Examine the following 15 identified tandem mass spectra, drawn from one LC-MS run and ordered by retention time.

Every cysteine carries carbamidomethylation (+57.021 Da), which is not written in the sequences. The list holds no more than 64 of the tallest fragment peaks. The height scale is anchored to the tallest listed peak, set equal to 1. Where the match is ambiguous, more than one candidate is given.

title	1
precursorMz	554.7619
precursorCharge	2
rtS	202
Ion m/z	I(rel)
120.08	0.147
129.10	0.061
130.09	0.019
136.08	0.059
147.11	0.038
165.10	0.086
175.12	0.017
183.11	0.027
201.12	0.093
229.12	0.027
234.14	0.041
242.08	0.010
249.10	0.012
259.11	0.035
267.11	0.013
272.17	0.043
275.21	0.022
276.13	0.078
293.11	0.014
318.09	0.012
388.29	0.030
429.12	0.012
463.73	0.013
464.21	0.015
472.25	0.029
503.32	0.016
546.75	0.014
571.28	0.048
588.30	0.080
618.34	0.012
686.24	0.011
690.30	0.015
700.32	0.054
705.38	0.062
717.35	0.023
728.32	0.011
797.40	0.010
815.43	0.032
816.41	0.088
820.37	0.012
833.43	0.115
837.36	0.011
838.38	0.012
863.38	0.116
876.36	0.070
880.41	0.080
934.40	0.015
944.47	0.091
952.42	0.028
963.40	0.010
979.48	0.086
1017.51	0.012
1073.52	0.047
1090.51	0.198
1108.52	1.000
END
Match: EVYECRPR, very high, 99%
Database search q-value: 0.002
Stretches of unproven order: C5-R6
Fragment ions: 136.08 Y immonium, 175.12 y1, 201.12 a2, 229.12 b2, 272.17 y2, 571.28 y4-NH3, 588.30 y4, 700.32 y5-NH3, 717.35 y5, 837.36 b6, 863.38 y6-NH3, 880.41 y6, 934.40 b7, 979.48 y7, 1108.52 prec
Further peaks fit a co-eluting peptide: FQQSDDLKK (2+), giving 147.11 y1, 275.21 y2, 276.13 b2, 388.29 y3, 503.32 y4, 618.34 y5, 705.38 y6, 833.43 y7

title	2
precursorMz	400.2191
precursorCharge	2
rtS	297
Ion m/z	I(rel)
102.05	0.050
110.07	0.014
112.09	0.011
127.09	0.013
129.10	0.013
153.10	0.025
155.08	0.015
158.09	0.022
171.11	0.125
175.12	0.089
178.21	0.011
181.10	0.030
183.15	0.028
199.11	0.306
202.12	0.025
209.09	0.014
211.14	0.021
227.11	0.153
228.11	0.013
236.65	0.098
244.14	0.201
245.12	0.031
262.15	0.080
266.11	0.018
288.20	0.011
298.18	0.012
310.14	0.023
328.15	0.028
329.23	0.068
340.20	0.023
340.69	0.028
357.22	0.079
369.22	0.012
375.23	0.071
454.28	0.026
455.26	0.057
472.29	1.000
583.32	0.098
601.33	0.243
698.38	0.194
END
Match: TPEPLSR, very high, 99%
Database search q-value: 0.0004
Stretches of unproven order: none
Fragment ions: 102.05 E immonium, 112.09 R-NH3 immonium, 158.09 y1-NH3, 171.11 a2, 175.12 y1, 181.10 b2-H2O, 183.15 internal-PL-CO, 199.11 b2, 211.14 internal-PL, 236.65 y4^2, 244.14 y2-H2O, 245.12 y2-NH3, 262.15 y2, 298.18 internal-PLS, 310.14 b3-H2O, 328.15 b3, 340.69 y6-H2O^2, 357.22 y3-H2O, 375.23 y3, 454.28 y4-H2O, 455.26 y4-NH3, 472.29 y4, 583.32 y5-H2O, 601.33 y5, 698.38 y6

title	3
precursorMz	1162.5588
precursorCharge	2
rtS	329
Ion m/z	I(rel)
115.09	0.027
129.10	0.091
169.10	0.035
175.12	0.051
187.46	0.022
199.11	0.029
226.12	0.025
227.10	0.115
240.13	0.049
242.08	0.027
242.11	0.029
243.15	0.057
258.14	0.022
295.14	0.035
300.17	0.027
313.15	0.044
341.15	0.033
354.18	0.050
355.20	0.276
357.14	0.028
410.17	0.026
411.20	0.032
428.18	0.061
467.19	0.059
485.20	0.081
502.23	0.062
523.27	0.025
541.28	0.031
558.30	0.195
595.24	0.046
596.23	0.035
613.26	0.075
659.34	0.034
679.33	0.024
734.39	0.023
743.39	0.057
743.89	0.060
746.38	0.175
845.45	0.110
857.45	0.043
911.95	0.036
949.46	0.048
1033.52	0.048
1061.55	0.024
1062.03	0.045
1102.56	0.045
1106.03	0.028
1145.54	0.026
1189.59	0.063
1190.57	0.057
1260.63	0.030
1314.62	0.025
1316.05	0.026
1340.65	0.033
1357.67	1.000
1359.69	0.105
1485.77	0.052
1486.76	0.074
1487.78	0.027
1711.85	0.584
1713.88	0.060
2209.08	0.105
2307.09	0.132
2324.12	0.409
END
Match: DSGPAGQPEKPASQEVSTPSQAR, very high, 99%
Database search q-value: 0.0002
Stretches of unproven order: G3-P4, P8-E9, Q14-E15, P19-A22
Fragment ions: 169.10 internal-PA, 175.12 y1, 199.11 internal-TP, 226.12 internal-QP, 227.10 internal-PE, 240.13 internal-EK-H2O, 242.08 b3-H2O, 242.11 internal-SGP, 258.14 internal-EK, 295.14 internal-PSQ-H2O, 313.15 internal-PSQ, 354.18 internal-PAGQ, 355.20 internal-PEK, 357.14 b4, 410.17 b5-H2O, 428.18 b5, 467.19 b6-H2O, 485.20 b6, 541.28 y5-NH3, 558.30 y5, 595.24 b7-H2O, 596.23 b7-NH3, 613.26 b7, 659.34 y6, 679.33 y13^2, 734.39 y14-H2O^2, 743.39 y14^2, 743.89 y14^2 iso1, 746.38 y7, 845.45 y8, 911.95 y17-NH3^2, 1061.55 y21^2, 1102.56 y10, 1189.59 y11, 1260.63 y12, 1340.65 y13-NH3, 1357.67 y13, 1485.77 y14, 1711.85 y16, 2209.08 y22, 2324.12 prec

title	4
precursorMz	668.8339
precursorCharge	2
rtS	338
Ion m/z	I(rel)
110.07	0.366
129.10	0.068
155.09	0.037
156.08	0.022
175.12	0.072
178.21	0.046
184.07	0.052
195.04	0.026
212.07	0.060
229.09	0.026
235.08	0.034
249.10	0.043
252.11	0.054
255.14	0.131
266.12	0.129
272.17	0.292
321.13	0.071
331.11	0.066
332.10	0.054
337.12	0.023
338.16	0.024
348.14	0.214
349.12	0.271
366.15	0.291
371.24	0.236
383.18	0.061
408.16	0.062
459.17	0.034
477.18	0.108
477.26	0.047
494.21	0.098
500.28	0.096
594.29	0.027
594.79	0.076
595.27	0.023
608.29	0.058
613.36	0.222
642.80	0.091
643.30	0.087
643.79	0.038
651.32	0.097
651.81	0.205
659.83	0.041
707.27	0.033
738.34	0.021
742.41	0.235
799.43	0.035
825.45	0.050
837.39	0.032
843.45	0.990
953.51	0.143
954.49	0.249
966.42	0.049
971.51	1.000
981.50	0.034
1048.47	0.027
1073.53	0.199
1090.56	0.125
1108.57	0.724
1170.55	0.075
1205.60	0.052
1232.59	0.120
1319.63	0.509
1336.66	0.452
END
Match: NNHQTELEVPR, very high, 99%
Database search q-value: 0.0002
Stretches of unproven order: none
Fragment ions: 110.07 H immonium, 175.12 y1, 212.07 b2-NH3, 229.09 b2, 252.11 internal-NH, 255.14 y2-NH3, 266.12 internal-HQ, 272.17 y2, 338.16 a3, 348.14 b3-H2O, 349.12 b3-NH3, 366.15 b3, 371.24 y3, 477.18 b4-NH3, 477.26 y8-H2O^2, 494.21 b4, 500.28 y4, 613.36 y5, 659.83 prec-H2O^2, 707.27 b6-NH3, 742.41 y6, 825.45 y7-H2O, 837.39 b7, 843.45 y7, 953.51 y8-H2O, 954.49 y8-NH3, 966.42 b8, 971.51 y8, 1048.47 b9-NH3, 1090.56 y9-H2O, 1108.57 y9, 1205.60 y10-NH3, 1336.66 prec

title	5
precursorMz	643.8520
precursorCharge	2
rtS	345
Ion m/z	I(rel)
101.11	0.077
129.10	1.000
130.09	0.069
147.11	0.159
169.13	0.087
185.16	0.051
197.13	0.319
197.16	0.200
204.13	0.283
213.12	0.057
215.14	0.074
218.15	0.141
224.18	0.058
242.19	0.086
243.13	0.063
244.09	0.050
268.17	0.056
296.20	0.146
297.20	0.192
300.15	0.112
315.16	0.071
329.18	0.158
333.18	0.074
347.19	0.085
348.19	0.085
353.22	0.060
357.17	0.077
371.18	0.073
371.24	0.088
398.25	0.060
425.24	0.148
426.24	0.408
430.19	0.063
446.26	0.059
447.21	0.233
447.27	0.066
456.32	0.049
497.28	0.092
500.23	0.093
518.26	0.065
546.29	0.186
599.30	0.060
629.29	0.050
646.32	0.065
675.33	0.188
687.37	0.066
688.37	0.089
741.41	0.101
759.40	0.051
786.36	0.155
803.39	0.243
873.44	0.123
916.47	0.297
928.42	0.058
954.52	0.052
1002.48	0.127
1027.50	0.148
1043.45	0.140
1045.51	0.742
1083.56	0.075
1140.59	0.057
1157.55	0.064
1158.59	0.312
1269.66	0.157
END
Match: KIEIQEVNEGK, very high, 99%
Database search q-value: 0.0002
Stretches of unproven order: V7-N8
Fragment ions: 101.11 a1, 129.10 y1-H2O, 130.09 y1-NH3, 147.11 y1, 204.13 y2, 224.18 b2-H2O, 242.19 b2, 315.16 y3-H2O, 333.18 y3, 353.22 b3-H2O, 357.17 internal-QEV, 430.19 y4-NH3, 500.23 internal-EIQE, 546.29 y5, 675.33 y6, 741.41 b6, 786.36 y7-NH3, 803.39 y7, 916.47 y8, 954.52 b8, 1027.50 y9-H2O, 1045.51 y9, 1083.56 b9, 1140.59 b10, 1158.59 y10

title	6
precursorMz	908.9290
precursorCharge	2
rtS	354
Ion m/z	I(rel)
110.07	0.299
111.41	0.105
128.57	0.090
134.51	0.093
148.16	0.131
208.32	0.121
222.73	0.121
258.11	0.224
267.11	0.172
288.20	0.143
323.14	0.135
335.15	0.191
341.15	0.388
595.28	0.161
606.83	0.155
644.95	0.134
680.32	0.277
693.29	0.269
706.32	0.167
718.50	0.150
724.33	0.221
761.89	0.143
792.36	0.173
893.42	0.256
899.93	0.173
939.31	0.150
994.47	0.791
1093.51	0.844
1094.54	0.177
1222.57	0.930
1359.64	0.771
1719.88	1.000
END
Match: EQTVHEVTTVGTAECR, very high, 99%
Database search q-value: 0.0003
Stretches of unproven order: E1-Q2, T3-V4, G11-E14, C15-R16
Fragment ions: 110.07 H immonium, 258.11 b2, 267.11 internal-HE, 335.15 y2, 341.15 b3-H2O, 595.28 b5, 680.32 y12^2, 693.29 y6, 706.32 b6-H2O, 724.33 b6, 792.36 y7, 893.42 y8, 899.93 prec-H2O^2, 994.47 y9, 1093.51 y10, 1222.57 y11, 1359.64 y12

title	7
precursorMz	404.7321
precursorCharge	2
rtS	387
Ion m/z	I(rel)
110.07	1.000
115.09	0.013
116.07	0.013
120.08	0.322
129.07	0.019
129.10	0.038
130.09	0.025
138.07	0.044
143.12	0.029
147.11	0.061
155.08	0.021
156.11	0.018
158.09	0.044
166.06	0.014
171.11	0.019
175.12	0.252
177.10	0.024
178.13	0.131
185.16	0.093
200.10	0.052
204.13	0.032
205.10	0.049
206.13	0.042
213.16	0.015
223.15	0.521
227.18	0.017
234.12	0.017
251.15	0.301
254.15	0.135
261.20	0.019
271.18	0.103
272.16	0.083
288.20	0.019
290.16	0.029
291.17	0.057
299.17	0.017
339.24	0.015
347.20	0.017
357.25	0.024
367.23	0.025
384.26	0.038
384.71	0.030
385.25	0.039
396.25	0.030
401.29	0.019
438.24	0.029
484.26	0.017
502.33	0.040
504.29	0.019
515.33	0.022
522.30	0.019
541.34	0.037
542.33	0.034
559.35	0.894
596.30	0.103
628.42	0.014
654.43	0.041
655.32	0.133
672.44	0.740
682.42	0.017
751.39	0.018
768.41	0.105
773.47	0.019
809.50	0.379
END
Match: VISAFSGK, high, 90%
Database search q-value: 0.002
Stretches of unproven order: V1-I2, S3-A4
Fragment ions: 120.08 F immonium, 129.10 y1-H2O, 130.09 y1-NH3, 147.11 y1, 185.16 a2, 204.13 y2, 213.16 b2, 291.17 y3, 438.24 y4, 596.30 y6

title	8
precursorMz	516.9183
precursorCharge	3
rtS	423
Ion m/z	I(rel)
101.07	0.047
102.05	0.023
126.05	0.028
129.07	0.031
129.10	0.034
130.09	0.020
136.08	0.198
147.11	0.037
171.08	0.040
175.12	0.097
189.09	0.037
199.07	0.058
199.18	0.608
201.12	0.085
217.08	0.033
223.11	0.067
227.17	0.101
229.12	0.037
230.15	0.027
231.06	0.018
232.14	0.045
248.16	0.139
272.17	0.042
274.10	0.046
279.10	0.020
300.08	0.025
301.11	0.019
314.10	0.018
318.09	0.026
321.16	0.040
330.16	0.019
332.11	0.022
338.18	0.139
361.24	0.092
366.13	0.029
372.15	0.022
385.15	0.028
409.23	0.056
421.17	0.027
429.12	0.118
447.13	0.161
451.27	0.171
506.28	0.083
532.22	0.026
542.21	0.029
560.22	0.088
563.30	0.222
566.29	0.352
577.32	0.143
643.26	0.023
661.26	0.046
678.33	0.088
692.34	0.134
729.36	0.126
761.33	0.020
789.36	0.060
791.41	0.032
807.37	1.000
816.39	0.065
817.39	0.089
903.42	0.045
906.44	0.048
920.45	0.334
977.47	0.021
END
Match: AGQDISADLDGPPHR, high, 90%
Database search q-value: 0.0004
Stretches of unproven order: A1-G2, Q3-D4, I5-S6, P13-H14
Fragment ions: 101.07 a2, 129.07 b2, 175.12 y1, 372.15 b4, 409.23 y3, 506.28 y4, 563.30 y5, 678.33 y6, 791.41 y7, 906.44 y8, 977.47 y9

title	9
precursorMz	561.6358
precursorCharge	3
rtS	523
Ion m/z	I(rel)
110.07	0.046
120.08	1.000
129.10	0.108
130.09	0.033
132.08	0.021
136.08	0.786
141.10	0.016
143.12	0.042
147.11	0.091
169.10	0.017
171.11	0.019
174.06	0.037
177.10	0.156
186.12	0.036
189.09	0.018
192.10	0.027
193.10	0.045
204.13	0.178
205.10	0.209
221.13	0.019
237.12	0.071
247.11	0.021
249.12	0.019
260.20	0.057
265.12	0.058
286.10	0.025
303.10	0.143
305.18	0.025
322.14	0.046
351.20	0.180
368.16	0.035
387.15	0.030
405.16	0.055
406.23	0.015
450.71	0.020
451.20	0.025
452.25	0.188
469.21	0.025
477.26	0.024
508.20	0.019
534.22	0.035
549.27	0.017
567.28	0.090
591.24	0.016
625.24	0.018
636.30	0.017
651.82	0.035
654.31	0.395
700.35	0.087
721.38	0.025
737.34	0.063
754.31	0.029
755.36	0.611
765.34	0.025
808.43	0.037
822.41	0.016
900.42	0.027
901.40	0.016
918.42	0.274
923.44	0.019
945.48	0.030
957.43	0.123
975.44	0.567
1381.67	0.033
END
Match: GLIPAGTQHSMIATTGK, high, 90%
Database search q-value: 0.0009
Stretches of unproven order: G1-L2, A5-Q8, M11-I12
Fragment ions: 110.07 H immonium, 129.10 y1-H2O, 130.09 y1-NH3, 143.12 a2, 147.11 y1, 171.11 b2, 186.12 y2-H2O, 204.13 y2, 305.18 y3, 406.23 y4, 477.26 y5, 651.82 y13^2, 700.35 y14^2, 721.38 y7, 808.43 y8, 945.48 y9, 1381.67 y14-H2O

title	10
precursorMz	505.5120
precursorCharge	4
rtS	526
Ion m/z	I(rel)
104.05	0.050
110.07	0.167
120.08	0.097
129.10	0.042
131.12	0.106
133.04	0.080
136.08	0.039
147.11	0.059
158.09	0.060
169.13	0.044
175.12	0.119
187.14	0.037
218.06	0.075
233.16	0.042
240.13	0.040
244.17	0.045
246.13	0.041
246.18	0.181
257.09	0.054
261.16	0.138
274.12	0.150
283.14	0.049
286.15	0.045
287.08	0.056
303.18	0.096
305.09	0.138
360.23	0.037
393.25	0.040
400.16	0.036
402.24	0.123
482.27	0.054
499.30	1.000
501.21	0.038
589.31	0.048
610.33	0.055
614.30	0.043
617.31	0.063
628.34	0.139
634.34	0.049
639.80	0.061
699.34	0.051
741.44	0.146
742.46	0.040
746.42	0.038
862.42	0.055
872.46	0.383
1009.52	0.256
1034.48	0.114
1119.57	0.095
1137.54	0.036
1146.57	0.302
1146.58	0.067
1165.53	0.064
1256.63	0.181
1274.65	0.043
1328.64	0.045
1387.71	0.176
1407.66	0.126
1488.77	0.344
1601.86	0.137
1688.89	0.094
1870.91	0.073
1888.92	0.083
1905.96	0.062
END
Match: ICGSLTLQHHMLEPVQR, very high, 99%
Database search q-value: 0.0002
Stretches of unproven order: I1-C2
Fragment ions: 104.05 M immonium, 110.07 H immonium, 133.04 C(cam) immonium, 158.09 y1-NH3, 175.12 y1, 218.06 internal-CG, 246.13 a2, 274.12 b2, 286.15 y2-NH3, 287.08 internal-CGS-H2O, 303.18 y2, 305.09 internal-CGS, 400.16 b4-H2O, 402.24 y3, 482.27 y4-NH3, 499.30 y4, 610.33 y5-H2O, 614.30 b6-H2O, 628.34 y5, 639.80 b11^2, 872.46 y7, 1009.52 y8, 1146.58 y9, 1256.63 y10-H2O, 1274.65 y10, 1387.71 y11, 1488.77 y12, 1601.86 y13, 1688.89 y14, 1888.92 y16-NH3

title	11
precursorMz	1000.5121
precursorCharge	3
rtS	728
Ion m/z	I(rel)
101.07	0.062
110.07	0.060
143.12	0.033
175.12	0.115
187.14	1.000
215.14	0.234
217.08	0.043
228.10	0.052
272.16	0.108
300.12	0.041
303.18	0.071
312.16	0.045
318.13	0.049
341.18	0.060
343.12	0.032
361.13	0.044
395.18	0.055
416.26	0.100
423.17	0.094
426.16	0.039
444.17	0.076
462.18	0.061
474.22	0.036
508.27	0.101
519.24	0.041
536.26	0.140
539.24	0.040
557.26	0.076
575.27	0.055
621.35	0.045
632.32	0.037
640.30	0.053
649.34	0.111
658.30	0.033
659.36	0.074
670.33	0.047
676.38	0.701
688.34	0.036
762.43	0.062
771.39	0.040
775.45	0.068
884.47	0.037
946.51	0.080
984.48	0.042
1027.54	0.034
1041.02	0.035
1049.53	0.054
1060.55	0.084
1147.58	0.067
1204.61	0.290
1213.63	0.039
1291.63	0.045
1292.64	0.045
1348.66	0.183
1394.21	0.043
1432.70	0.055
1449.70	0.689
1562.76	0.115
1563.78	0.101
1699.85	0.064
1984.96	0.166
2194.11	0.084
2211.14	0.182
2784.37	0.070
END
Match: TLGSTDTILIGNNHITGSGSNGNVPYLQR, very high, 99%
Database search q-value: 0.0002
Stretches of unproven order: T1-L2, S4-D6, T7-I8, G11-N13, H14-I15, G22-N23, P25-Y26
Fragment ions: 101.07 Q immonium, 110.07 H immonium, 175.12 y1, 187.14 a2, 215.14 b2, 217.08 internal-TD, 272.16 b3, 300.12 internal-TDT-H2O, 303.18 y2, 318.13 internal-TDT, 341.18 b4-H2O, 361.13 internal-GSTD, 416.26 y3, 423.17 internal-GNNH, 557.26 b6-H2O, 575.27 b6, 658.30 b7-H2O, 659.36 y5-NH3, 676.38 y5, 771.39 b8-H2O, 775.45 y6, 884.47 b9-H2O, 946.51 y8, 984.48 y19-NH3^2, 1041.02 y20-NH3^2, 1049.53 y20^2, 1060.55 y9, 1147.58 y10, 1204.61 y11, 1291.63 y12, 1292.64 b26^2, 1348.66 y13, 1432.70 y14-NH3, 1449.70 y14, 1699.85 y16, 1984.96 y19, 2194.11 y21-NH3, 2211.14 y21

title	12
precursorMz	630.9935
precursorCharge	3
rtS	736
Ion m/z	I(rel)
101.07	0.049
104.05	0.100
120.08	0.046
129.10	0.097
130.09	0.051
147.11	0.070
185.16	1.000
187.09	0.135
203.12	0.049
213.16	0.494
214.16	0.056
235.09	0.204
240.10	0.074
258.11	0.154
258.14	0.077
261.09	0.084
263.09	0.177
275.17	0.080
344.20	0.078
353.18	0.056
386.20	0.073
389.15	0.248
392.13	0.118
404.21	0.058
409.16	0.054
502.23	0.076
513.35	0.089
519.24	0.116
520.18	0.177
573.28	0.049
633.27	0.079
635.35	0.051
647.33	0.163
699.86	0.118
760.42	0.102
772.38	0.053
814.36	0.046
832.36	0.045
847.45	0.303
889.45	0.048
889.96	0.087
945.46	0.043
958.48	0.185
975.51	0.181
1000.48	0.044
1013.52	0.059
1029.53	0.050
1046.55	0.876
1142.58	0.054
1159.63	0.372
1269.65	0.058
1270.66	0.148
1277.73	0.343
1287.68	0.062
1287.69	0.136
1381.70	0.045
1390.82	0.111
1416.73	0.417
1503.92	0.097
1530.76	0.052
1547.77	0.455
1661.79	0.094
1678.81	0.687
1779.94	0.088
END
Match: LVMMEQIAQSLKDEQK, very high, 99%
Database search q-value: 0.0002
Stretches of unproven order: none
Fragment ions: 101.07 Q immonium, 104.05 M immonium, 129.10 y1-H2O, 130.09 y1-NH3, 147.11 y1, 185.16 a2, 213.16 b2, 235.09 internal-MM-CO, 240.10 internal-EQ-H2O, 258.11 internal-EQ, 258.14 y2-NH3, 261.09 internal-ME, 263.09 internal-MM, 275.17 y2, 344.20 b3, 386.20 y3-H2O, 389.15 internal-MEQ, 392.13 internal-MME, 404.21 y3, 502.23 internal-MEQI, 519.24 y4, 635.35 y11-H2O^2, 647.33 y5, 699.86 y12-H2O^2, 760.42 y6, 847.45 y7, 889.45 y15^2, 958.48 y8-NH3, 975.51 y8, 1046.55 y9, 1159.63 y10, 1270.66 y11-NH3, 1287.69 y11, 1416.73 y12, 1530.76 y13-NH3, 1547.77 y13, 1661.79 y14-NH3, 1678.81 y14

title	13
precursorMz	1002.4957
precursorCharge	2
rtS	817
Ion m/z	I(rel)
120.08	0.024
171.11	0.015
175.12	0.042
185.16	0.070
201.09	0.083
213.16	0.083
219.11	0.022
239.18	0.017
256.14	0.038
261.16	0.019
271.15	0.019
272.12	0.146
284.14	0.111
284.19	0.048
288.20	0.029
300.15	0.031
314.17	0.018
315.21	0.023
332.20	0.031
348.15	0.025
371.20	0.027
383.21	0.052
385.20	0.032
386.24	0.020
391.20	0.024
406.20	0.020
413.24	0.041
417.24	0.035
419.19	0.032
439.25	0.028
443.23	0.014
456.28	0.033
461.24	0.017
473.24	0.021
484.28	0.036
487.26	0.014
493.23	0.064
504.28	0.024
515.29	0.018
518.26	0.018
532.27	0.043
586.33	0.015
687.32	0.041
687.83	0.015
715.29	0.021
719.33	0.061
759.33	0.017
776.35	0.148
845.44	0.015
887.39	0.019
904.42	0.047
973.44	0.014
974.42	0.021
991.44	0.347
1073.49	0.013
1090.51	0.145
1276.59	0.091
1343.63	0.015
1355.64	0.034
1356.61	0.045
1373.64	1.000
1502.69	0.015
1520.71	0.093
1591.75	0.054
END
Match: LVAEAFPWVSQGPESSGSR, very high, 99%
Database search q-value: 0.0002
Stretches of unproven order: L1-V2, P13-E14, S16-S18
Fragment ions: 120.08 F immonium, 171.11 internal-VA, 175.12 y1, 185.16 a2, 201.09 internal-AE, 213.16 b2, 219.11 internal-AF, 256.14 internal-PW-CO, 272.12 internal-AEA, 284.14 internal-PW, 284.19 b3, 300.15 internal-VAE, 348.15 internal-EAF, 383.21 internal-PWV, 406.20 y4, 413.24 b4, 419.19 internal-AEAF, 456.28 a5, 484.28 b5, 493.23 y5, 687.32 y13^2, 719.33 y7, 759.33 y8-NH3, 776.35 y8, 887.39 y9-NH3, 904.42 y9, 973.44 y10-H2O, 974.42 y10-NH3, 991.44 y10, 1073.49 y11-NH3, 1090.51 y11, 1276.59 y12, 1355.64 y13-H2O, 1356.61 y13-NH3, 1373.64 y13, 1502.69 y14-H2O, 1520.71 y14, 1591.75 y15

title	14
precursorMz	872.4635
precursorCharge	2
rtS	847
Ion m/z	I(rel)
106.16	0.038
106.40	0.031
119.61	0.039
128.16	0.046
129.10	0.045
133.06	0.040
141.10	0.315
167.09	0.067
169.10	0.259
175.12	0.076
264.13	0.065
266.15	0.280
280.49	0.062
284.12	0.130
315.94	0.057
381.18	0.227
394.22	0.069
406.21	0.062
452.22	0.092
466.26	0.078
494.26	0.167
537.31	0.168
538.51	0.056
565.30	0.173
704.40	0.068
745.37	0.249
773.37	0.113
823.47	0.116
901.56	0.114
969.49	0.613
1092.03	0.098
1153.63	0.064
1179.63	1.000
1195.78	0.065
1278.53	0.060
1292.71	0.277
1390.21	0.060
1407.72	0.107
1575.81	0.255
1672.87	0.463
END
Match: APPADLPLPVGGPGGWSR, very high, 99%
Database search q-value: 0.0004
Stretches of unproven order: P7-L8, P9-V10, G11-S17
Fragment ions: 141.10 a2, 169.10 b2, 175.12 y1, 266.15 b3, 284.12 internal-PAD, 381.18 internal-PPAD, 452.22 b5, 494.26 internal-PPADL, 537.31 a6, 565.30 b6, 773.37 y8, 969.49 y10, 1179.63 y12, 1292.71 y13, 1407.72 y14, 1575.81 y16, 1672.87 y17

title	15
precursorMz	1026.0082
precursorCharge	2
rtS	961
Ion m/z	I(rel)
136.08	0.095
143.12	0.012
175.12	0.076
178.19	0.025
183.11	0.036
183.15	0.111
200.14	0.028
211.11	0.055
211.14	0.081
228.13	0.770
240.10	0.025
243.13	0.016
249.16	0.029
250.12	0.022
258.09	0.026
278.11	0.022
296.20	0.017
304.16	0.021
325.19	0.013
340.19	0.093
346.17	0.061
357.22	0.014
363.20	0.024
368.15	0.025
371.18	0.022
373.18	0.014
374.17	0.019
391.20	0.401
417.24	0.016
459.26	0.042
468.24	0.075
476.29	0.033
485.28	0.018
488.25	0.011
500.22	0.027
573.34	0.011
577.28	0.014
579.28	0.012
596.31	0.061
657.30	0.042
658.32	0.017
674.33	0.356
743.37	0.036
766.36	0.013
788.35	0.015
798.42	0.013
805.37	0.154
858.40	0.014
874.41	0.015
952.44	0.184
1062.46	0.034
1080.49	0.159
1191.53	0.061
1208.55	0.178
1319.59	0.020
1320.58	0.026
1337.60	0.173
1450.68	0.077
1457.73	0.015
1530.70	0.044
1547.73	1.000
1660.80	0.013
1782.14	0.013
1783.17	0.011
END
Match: LNYLPLEQQFMPCLER, very high, 99%
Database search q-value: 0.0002
Stretches of unproven order: L1-N2
Fragment ions: 136.08 Y immonium, 175.12 y1, 183.15 internal-LP-CO, 200.14 a2, 211.11 b2-NH3, 211.14 internal-LP, 228.13 b2, 243.13 internal-LE, 250.12 internal-NY-CO, 258.09 internal-PC, 278.11 internal-NY, 304.16 y2, 340.19 internal-PLE, 363.20 a3, 371.18 internal-PCL, 373.18 b3-H2O, 374.17 b3-NH3, 391.20 b3, 417.24 y3, 468.24 internal-PLEQ, 500.22 internal-PCLE, 577.28 y4, 657.30 y5-NH3, 674.33 y5, 743.37 internal-PLEQQF, 805.37 y6, 952.44 y7, 1080.49 y8, 1191.53 y9-NH3, 1208.55 y9, 1319.59 y10-H2O, 1320.58 y10-NH3, 1337.60 y10, 1450.68 y11, 1530.70 y12-NH3, 1547.73 y12, 1660.80 y13

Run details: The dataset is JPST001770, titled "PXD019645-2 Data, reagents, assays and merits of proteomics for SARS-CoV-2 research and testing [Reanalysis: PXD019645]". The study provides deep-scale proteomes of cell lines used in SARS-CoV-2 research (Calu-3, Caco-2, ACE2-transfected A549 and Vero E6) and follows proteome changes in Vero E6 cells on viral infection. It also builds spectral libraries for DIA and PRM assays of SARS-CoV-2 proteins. Proteolytic enzyme: trypsin. The peptides were measured on Orbitrap Fusion Lumos.